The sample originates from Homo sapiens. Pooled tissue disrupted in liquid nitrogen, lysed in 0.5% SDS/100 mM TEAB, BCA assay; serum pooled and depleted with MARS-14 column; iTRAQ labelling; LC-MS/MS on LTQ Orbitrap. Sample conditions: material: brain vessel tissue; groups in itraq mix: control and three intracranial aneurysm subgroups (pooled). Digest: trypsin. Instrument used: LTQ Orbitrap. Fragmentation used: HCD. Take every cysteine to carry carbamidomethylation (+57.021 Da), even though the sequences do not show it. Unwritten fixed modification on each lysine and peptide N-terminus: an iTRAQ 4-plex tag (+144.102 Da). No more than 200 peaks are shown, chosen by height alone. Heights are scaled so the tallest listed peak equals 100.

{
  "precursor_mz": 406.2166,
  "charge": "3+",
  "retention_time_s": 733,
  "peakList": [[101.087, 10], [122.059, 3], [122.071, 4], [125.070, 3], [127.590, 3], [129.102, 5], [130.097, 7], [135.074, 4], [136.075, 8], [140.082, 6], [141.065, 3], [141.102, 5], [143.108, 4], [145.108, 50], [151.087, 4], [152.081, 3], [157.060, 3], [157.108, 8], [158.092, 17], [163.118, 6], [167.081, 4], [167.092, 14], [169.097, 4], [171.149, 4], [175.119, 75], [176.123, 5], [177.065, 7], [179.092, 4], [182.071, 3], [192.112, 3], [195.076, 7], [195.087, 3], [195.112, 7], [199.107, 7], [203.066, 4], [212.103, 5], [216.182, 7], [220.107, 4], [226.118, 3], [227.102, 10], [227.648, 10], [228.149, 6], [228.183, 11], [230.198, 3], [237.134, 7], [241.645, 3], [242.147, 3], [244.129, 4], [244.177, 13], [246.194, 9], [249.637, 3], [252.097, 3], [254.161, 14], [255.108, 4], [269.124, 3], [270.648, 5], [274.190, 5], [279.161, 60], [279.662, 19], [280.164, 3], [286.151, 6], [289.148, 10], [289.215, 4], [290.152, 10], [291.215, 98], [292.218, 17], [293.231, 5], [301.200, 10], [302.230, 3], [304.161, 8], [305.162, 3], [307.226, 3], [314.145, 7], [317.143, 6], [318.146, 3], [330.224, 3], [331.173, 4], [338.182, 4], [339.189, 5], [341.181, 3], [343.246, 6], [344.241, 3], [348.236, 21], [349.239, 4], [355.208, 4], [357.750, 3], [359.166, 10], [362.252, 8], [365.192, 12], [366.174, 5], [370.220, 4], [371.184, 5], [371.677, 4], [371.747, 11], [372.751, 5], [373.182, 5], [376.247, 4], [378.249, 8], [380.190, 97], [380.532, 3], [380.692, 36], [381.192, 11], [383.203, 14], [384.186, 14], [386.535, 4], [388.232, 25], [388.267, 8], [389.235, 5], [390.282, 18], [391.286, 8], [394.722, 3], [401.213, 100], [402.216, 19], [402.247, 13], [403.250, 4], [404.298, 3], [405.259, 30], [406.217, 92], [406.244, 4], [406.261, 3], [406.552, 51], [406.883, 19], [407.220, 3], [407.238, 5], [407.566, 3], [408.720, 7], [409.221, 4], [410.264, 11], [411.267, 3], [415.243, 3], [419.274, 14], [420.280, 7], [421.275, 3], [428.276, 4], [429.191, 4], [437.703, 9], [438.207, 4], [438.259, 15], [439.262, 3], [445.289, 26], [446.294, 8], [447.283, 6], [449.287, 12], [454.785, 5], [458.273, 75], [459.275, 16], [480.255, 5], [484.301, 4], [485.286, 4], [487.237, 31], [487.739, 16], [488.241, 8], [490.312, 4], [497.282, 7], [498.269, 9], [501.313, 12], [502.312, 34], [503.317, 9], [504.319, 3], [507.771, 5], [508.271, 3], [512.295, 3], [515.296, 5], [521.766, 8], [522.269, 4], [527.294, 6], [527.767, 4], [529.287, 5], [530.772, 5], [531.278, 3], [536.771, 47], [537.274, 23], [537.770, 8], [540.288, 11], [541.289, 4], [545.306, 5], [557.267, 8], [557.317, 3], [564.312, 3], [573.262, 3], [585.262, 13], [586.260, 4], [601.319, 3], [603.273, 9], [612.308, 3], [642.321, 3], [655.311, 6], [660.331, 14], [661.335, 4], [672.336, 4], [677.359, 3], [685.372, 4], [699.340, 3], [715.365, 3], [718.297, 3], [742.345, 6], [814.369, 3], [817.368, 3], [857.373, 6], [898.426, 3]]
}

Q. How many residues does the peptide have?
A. The peptide has 9 residues.

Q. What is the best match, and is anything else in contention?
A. {"VVDSDRPER": "high"}

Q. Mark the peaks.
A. {"401.213": "y(3)", "380.190": "y(6) 2+", "406.217": "parent 3+", "458.273": "b(3)", "175.119": "y(1)", "279.161": "y(4) 2+", "406.552": "parent 3+ M+1", "145.108": "tag ion", "380.692": "y(6) 2+ M+1", "487.237": "y(8) 2+", "402.216": "y(3) M+1", "406.883": "parent 3+ M+2", "279.662": "y(4) 2+ M+1", "158.092": "y(1)-NH3", "459.275": "b(3) M+1", "487.739": "y(8) 2+ M+1", "384.186": "y(3)-NH3", "383.203": "y(3)-H2O", "660.331": "b(5)", "254.161": "int. RP", "244.177": "b(1)", "381.192": "y(6) 2+ M+2", "540.288": "y(4)-NH3", "227.102": "int. PE", "359.166": "int. SDR", "437.703": "y(7) 2+", "521.766": "b(8) 2+", "304.161": "y(2)", "488.241": "y(8) 2+ M+2", "157.108": "y(1)-H2O", "216.182": "a(1)", "199.107": "int. PE-CO", "408.720": "b(6) 2+", "742.345": "y(6)-NH3", "655.311": "y(5)-NH3", "527.294": "b(4)-H2O", "286.151": "y(2)-H2O", "857.373": "y(7)-NH3", "343.246": "b(2)", "371.184": "y(6)-H2O 2+", "270.648": "y(4)-NH3 2+", "176.123": "y(1) M+1", "545.306": "b(4)", "661.335": "b(5) M+1", "522.269": "b(8) 2+ M+1", "672.336": "y(5)", "371.677": "y(6)-NH3 2+", "203.066": "int. DS", "429.191": "y(7)-NH3 2+", "541.289": "y(4)-NH3 M+1", "409.221": "b(6) 2+ M+1", "438.207": "y(7) 2+ M+1", "642.321": "b(5)-H2O", "557.317": "y(4)", "407.220": "parent 3+ M+3", "305.162": "y(2) M+1", "280.164": "y(4) 2+ M+2"}

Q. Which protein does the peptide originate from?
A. Cadherin-13 (CDH13, P55290), residues 162 to 170.

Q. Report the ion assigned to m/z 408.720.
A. What appears at m/z 408.720 is b(6) 2+, namely the first 6 residues (VVDSDR), charge 2+.

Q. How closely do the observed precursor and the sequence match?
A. -4.1 ppm, based on a calculated m/z of 406.2183.